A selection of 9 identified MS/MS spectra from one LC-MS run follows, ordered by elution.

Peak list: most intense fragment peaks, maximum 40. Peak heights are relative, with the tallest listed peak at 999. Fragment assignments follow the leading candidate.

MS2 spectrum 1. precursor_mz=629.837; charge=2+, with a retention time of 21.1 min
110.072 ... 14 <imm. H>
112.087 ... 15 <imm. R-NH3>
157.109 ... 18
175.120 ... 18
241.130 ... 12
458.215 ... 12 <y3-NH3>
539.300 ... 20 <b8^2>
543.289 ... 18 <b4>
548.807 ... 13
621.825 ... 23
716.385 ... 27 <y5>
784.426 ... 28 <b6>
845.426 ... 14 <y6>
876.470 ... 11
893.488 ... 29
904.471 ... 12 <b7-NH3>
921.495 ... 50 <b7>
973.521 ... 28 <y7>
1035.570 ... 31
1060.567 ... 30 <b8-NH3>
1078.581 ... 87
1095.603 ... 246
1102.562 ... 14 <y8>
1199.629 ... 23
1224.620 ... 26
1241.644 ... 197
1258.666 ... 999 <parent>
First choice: REKELQHRY
Confidence: probable
Next best: none in contention
PTMs: none
Molecular formula: C54H87N19O16
Calculated mass: 1257.6578 Da
Protein match: Cell division cycle 5-like protein (CDC5L, Q99459)
Location: 780-788

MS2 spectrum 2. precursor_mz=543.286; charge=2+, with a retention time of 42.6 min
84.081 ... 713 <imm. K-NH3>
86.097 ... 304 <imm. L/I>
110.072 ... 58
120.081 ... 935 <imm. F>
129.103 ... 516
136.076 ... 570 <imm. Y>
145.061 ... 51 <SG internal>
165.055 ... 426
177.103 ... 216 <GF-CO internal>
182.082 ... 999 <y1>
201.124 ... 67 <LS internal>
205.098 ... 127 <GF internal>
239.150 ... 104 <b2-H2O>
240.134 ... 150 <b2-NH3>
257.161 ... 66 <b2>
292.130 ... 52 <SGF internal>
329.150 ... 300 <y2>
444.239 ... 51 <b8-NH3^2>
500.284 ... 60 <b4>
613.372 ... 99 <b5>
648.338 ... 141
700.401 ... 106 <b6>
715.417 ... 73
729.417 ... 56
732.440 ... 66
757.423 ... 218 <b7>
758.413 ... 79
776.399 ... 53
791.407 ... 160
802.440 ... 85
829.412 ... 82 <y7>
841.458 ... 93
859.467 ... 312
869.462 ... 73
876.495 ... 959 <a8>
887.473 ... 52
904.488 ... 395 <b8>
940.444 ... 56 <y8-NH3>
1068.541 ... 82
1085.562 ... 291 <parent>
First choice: KQKDLSGFY
Confidence: secure
Next best: none in contention
PTMs: none
Molecular formula: C50H76N12O15
Calculated mass: 1084.5553 Da
Protein match: Nuclear speckle splicing regulatory protein 1 (NSRP1, Q9H0G5)
Location: 176-184

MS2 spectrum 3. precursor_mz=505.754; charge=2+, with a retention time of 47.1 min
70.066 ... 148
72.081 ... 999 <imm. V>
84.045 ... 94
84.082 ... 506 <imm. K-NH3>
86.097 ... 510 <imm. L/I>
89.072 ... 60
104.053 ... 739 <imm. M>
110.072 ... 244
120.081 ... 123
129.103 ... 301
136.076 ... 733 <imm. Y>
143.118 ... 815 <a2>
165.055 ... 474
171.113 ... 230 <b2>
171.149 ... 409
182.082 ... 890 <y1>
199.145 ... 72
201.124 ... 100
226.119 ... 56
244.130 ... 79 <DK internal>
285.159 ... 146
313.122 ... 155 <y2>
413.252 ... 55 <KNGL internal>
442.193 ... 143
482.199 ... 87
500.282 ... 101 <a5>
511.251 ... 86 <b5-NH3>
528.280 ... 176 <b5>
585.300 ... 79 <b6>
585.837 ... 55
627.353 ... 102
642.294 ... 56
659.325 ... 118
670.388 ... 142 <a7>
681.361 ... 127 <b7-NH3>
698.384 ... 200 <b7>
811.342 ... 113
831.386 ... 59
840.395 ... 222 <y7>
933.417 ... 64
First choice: AVDKNGLMY
Confidence: secure
Next best: none in contention
PTMs: none
Molecular formula: C44H71N11O14S
Calculated mass: 1009.4903 Da
Protein match: Teneurin-2 (TENM2, Q9NT68)
Location: 1362-1370

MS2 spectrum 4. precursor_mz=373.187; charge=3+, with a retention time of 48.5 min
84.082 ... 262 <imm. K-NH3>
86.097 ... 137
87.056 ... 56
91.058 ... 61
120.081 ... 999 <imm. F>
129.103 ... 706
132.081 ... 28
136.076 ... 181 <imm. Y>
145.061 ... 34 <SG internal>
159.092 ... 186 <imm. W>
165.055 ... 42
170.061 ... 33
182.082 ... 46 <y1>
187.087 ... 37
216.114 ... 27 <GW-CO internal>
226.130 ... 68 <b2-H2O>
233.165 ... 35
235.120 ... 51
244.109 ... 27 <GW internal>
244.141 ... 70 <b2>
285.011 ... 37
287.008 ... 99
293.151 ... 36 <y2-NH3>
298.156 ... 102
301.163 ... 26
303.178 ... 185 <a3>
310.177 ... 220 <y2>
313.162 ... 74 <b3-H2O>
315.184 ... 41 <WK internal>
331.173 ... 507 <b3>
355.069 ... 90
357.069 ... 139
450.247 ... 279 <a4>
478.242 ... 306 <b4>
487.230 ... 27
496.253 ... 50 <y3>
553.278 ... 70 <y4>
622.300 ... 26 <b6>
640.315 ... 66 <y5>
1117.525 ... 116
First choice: RSSFSGWKY
Confidence: secure
Next best: none in contention
PTMs: none
Molecular formula: C52H72N14O14
Calculated mass: 1116.5352 Da
Protein match: Testis-expressed protein 10 (TEX10, Q9NXF1)
Location: 660-668

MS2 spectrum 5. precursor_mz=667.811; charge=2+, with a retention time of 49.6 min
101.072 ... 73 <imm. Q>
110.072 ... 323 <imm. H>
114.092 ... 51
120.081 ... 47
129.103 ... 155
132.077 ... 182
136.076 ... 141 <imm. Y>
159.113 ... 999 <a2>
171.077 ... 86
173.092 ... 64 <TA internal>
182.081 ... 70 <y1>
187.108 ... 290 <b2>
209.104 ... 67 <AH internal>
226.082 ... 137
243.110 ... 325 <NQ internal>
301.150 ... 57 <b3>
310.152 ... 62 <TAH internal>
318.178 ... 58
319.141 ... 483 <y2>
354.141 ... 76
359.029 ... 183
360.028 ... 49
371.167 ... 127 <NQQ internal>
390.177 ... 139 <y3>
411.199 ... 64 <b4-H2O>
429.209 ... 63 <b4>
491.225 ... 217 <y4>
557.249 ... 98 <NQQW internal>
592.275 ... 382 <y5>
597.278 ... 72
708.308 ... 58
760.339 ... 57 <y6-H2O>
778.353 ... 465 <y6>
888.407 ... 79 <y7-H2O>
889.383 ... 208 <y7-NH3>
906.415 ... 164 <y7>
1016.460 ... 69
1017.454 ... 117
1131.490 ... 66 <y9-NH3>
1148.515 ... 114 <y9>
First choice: SVNQQWTTAHY
Confidence: secure
Next best: none in contention
PTMs: none
Molecular formula: C59H83N17O19
Calculated mass: 1333.6051 Da
Protein match: Nucleoporin Nup43 (NUP43, Q8NFH3)
Location: 110-120

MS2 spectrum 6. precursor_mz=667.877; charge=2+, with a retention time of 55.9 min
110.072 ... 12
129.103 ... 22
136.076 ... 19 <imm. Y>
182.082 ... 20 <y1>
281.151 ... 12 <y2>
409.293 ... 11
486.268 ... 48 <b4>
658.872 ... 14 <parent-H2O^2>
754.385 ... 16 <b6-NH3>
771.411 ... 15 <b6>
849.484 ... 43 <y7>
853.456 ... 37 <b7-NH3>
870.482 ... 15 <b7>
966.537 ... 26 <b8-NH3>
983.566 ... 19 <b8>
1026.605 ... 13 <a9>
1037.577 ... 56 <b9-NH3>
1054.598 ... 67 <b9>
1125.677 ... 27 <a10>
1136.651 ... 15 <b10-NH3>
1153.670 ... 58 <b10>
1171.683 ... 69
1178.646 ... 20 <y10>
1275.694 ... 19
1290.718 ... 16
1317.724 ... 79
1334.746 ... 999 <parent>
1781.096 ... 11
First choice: RTLDREVIAVY
Confidence: secure
Next best: none in contention
PTMs: none
Molecular formula: C59H99N17O18
Calculated mass: 1333.7354 Da
Protein match: Cadherin-13 (CDH13, P55290)
Location: 201-211

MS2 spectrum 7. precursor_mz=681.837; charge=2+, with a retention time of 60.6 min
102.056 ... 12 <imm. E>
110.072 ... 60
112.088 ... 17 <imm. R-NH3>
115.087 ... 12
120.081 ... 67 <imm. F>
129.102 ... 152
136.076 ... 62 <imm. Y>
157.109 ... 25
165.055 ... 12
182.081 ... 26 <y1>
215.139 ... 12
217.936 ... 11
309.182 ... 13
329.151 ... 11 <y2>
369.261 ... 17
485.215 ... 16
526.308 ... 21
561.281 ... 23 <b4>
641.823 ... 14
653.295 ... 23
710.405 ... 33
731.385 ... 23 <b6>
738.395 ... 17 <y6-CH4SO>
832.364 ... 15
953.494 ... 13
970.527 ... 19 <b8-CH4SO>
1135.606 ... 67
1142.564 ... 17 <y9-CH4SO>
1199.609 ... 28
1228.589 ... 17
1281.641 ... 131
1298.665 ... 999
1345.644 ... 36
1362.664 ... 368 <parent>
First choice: RQFEGLM[Oxidation]RFY
Confidence: probable
Next best: none in contention
PTMs: oxidation on M7
Molecular formula: C62H91N17O16S
Calculated mass: 1361.6550 Da
Protein match: Two pore channel protein 1 (TPCN1, Q9ULQ1)
Location: 361-370

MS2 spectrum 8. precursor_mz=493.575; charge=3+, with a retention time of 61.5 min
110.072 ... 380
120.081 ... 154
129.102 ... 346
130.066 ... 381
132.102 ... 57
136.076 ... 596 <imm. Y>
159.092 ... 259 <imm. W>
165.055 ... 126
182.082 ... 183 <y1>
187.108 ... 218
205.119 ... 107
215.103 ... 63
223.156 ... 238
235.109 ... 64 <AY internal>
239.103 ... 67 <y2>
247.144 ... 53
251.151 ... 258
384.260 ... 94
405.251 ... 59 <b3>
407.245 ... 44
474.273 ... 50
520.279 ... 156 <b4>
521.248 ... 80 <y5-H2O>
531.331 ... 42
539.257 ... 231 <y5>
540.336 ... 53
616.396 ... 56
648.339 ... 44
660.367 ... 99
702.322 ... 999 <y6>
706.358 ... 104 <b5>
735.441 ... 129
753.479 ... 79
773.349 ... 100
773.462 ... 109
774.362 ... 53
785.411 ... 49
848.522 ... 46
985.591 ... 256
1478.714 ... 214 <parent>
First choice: KYLDWAYRSGGY
Confidence: secure
Next best: none in contention
PTMs: none
Molecular formula: C70H95N17O19
Calculated mass: 1477.6990 Da
Protein match: U3 small nucleolar RNA-associated protein 6 homolog (UTP6, Q9NYH9)
Location: 479-490

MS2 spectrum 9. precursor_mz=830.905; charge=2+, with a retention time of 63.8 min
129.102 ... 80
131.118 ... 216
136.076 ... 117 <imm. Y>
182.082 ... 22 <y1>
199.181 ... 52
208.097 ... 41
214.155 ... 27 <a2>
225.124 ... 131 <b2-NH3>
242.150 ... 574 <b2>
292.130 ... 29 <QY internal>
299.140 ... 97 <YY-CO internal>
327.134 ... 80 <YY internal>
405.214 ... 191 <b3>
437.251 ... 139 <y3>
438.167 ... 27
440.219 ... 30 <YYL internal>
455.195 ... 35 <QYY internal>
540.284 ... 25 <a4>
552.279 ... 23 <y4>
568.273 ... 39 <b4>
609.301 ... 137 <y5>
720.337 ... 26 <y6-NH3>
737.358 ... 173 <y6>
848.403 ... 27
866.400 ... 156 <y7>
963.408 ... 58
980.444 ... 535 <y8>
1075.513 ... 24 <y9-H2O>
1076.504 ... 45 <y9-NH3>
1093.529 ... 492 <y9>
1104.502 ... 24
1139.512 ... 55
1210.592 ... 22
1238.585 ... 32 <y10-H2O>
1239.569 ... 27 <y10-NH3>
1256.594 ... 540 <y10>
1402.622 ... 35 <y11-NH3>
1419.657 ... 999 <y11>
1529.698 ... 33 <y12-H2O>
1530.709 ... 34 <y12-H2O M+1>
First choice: LQYYLNEQGDRVY
Confidence: secure
Next best: none in contention
PTMs: none
Molecular formula: C75H109N19O24
Calculated mass: 1659.7893 Da
Protein match: H/ACA ribonucleoprotein complex subunit 3 (NOP10, Q9NPE3)
Location: 3-15

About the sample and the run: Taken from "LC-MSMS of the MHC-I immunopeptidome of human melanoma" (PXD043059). The biological source of the sample is Homo sapiens. Experimental condition: extract: MHC class I immunoprecipitated peptides. No enzymatic digestion preceded the measurement of these peptides. Instrument: orbitrap.